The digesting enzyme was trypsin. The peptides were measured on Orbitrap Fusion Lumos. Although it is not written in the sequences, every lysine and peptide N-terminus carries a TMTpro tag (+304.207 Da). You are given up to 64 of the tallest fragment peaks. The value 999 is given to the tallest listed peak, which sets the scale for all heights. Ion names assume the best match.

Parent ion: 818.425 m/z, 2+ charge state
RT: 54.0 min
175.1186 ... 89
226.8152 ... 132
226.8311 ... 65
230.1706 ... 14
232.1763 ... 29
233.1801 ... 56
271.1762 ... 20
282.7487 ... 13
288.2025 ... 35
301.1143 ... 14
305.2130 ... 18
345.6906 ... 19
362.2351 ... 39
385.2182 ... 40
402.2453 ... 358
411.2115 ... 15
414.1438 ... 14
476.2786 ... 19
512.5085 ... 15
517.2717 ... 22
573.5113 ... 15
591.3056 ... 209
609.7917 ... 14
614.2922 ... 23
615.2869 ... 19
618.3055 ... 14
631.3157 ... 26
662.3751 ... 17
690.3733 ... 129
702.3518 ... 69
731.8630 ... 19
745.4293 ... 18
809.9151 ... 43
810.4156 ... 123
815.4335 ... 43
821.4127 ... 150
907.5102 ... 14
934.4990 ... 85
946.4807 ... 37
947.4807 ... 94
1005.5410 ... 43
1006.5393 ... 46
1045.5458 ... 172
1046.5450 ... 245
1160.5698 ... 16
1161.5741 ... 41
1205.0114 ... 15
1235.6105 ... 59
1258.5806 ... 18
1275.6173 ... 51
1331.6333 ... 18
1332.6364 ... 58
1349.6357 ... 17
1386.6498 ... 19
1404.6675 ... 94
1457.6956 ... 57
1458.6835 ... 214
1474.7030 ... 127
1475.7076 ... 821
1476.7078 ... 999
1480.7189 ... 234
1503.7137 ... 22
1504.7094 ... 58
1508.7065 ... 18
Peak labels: 175.1186 -> y1, 288.2025 -> y2, 402.2453 -> y3, 517.2717 -> y4, 631.3157 -> y5, 702.3518 -> y6, 815.4335 -> y7, 946.4807 -> y8, 1045.5458 -> y9, 1160.5698 -> y10, 362.2351 -> b1, 476.2786 -> b2, 591.3056 -> b3, 690.3733 -> b4, 821.4127 -> b5, 934.4990 -> b6, 1005.5410 -> b7, 271.1762 -> y2-NH3, 385.2182 -> y3-NH3, 614.2922 -> y5-NH3, 662.3751 -> a4, 809.9151 -> parent-NH3++, 301.1143 -> internal AND, 305.2130 -> whole tag, 1006.5393 -> b7 isotope
Best hit: GNDVMIANDNLR
Conf.: 0.99
Mods: only the fixed ones
Elemental formula: C61[13C]7H115N19[15N]2O23S
Explained intensity: 31%
Cleavages seen: 11 of 11
Precursor neutral mass: 1634.835 Da
Order not shown by the fragments: none